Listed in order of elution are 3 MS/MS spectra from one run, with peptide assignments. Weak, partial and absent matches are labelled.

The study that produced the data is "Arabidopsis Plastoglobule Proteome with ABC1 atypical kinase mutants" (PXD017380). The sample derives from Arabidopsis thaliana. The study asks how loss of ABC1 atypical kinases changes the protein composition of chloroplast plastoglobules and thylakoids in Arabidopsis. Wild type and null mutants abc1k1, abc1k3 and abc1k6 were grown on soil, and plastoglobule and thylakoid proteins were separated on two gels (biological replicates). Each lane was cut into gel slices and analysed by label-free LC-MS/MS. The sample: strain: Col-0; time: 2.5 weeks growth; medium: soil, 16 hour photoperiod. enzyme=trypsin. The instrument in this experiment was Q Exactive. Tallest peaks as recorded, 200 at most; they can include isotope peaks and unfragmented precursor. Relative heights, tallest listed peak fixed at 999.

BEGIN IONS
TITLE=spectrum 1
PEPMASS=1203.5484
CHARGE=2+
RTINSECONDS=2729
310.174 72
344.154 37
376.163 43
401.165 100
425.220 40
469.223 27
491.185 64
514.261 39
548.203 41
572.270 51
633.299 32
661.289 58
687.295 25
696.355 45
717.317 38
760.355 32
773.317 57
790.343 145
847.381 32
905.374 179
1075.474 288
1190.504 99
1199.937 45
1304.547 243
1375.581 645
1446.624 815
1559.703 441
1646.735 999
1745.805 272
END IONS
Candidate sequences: none found

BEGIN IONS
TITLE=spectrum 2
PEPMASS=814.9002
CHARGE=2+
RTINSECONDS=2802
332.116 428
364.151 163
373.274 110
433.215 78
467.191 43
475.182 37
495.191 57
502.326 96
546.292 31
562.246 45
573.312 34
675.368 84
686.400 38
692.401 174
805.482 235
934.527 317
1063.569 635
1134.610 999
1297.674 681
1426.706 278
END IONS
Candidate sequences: no reliable match

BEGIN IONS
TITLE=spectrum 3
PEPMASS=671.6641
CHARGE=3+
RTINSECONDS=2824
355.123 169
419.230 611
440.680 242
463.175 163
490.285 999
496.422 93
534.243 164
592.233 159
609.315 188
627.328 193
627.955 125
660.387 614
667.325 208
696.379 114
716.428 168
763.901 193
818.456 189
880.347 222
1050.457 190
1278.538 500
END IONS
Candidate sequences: unidentified